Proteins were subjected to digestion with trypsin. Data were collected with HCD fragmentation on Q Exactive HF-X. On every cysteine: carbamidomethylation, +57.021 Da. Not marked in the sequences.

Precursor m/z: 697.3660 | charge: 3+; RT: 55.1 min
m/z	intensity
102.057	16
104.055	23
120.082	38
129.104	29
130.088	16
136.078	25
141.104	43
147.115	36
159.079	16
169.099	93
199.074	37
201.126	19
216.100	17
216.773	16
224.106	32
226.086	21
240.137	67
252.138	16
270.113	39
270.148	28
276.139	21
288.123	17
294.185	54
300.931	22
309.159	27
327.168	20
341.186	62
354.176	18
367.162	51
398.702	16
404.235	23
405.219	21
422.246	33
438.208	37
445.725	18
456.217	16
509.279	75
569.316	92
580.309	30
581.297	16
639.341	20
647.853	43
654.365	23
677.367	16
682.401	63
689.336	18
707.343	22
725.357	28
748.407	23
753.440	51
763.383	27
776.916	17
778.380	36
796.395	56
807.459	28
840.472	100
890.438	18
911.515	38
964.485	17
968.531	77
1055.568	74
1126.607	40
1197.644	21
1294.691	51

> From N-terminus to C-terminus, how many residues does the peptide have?
22 amino acid residues.

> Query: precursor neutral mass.
M = (m/z − 1.00728) × 3 = 2089.076 Da.

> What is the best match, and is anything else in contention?
ESAPAPTAAPAASGASALFQFK, probability 99%

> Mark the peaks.
147.115  y1 +K
294.185  y2 +F
422.246  y3 +Q
569.316  y4 +F
682.401  y5 +L
753.440  y6 +A
840.472  y7 +S
911.515  y8 +A
968.531  y9 +G
1055.568  y10 +S
1126.607  y11 +A
1197.644  y12 +A
1294.691  y13 +P
647.853  y13^2
288.123  b3 +ESA
456.217  b5 +PA
725.357  b8 +PTA
796.395  b9 +A
964.485  b11 +PA
129.104  y1-18
130.088  y1-17
404.235  y3-18
405.219  y3-17
639.341  y13-17^2
199.074  b2-18
270.113  b3-18
438.208  b5-18
707.343  b8-18
778.380  b9-18
102.057  a1
141.104  int(AP-28)
159.079  int(SA)
169.099  int(AP)
216.100  int(ASG)
240.137  int(APA)
252.138  int(APT-18)
270.148  int(APT)
276.139  int(FQ)
341.186  int(APTA)
509.279  int(PAPTAA)
120.082  imm. F

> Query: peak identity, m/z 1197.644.
Peak at m/z 1197.644, assigned y12: the last 12 residues (AASGASALFQFK), charge 1+.

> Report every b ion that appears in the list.
b3, b5, b8, b9 and b11.

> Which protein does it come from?
Dihydrolipoamide acetyltransferase component of pyruvate dehydrogenase complex (CKN69_11240, A0A7Z8G3R1, Carnobacterium divergens), residues 94 to 115.